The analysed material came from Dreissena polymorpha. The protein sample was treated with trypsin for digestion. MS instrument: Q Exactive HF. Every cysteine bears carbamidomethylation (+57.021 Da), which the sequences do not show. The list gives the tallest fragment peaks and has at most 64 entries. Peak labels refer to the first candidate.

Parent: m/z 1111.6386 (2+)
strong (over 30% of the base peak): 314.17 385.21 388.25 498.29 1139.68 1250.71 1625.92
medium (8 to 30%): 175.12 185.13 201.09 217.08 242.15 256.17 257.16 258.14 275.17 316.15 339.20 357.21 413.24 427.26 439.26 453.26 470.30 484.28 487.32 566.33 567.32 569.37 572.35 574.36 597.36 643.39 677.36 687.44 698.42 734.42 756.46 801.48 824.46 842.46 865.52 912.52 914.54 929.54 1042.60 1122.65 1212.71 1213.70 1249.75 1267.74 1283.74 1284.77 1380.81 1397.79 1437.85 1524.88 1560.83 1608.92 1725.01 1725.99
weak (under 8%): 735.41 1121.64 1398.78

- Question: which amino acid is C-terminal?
  The residue is lysine (K).

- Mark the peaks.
  y2 275.17 | y3 388.25 | y4 487.32 | y5 574.36 | y6 687.44 | y7 801.48 | y8 929.54 | y10 1139.68 | y11 1267.74 | y12 1380.81 | y13 1437.85 | y14 1524.88 | y15 1625.92 | y16 1725.01 | b2 185.13 | b3 256.17 | b4 385.21 | b5 498.29 | b6 597.36 | b7 698.42 | b9 842.46 | y2-18 257.16 | y2-17 258.14 | y4-17 470.30 | y8-17 912.52 | y10-17 1122.65 | y11-17 1250.71 | b9-18 824.46 | a4 357.21 | int(AE) 201.09 | int(IQ) 242.15 | int(LAE) 314.17 | int(IQP) 339.20 | int(AELV) 413.24 | int(LAEL) 427.26 | int(PIQNL) 566.33

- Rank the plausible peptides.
  ALAELVTSGIQPIQNLSVLQK [firm]
Looks chimeric with: SEVACDYNAGLQSALAGLINR, 2+, precursor 1111.55. Ions: y1 175.12 | b2 217.08 | b3 316.15 | y5 572.35 | y6 643.39 | y9 914.54 | y10 1042.60 | y12 1212.71 | y13 1283.74